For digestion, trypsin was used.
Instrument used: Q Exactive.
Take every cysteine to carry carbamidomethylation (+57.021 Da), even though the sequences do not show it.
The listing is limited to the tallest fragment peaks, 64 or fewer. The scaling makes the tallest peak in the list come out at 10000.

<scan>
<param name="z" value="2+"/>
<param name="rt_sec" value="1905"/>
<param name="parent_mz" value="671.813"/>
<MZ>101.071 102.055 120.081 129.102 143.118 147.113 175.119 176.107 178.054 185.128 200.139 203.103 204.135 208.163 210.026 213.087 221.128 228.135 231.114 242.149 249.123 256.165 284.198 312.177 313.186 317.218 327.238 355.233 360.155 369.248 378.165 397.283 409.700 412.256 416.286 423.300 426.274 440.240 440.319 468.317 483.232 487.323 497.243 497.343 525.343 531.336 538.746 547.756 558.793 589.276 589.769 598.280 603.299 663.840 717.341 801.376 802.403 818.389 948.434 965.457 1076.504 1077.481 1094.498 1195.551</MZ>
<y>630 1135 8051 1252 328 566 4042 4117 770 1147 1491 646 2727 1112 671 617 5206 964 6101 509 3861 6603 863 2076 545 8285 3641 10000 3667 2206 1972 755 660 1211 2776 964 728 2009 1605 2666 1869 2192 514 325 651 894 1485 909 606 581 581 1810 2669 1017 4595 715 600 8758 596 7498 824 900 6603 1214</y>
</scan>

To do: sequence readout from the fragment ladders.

Charge 2+ and m/z 671.813 put the neutral mass of the precursor at 1341.611 Da.

y series read C-terminus first; origin at water plus a proton (19.018):
y1 175.119: +156.101 = R
y2 312.177: +137.058 = H
y3 440.240: +128.063 = Q
y4 603.299: +163.059 = Y
y5 717.341: +114.042 = N
y6 818.389: +101.048 = T
y7 965.457: +147.068 = F
y8 1094.498: +129.041 = E
y9 1195.551: +101.053 = T
Delta (MH+ - last y): 147.07 = F

b series, N-terminal residue first, counted from a proton (1.007):
b2 249.123: +248.116 = a gap that may be F + T (this step gives no order)
b3 378.165: +129.042 = E

We match the spectrum to FTEFTNYQHR, calculated mass 1341.610 Da.

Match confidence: secure
Matched peaks: imm Q 101.07, imm E 102.06, imm F 120.08, y1 175.12, a2 221.13, b2-H2O 231.11, b2 249.12, y2 312.18, b3-H2O 360.16, b3 378.17, y6^2 409.70, y3 440.24, y7^2 483.23, y8-H2O^2 538.75, y8^2 547.76, y9-H2O^2 589.28, y9-NH3^2 589.77, y9^2 598.28, y4 603.30, y5 717.34, y6 818.39, y7-NH3 948.43, y7 965.46, y8-NH3 1077.48, y8 1094.50, y9 1195.55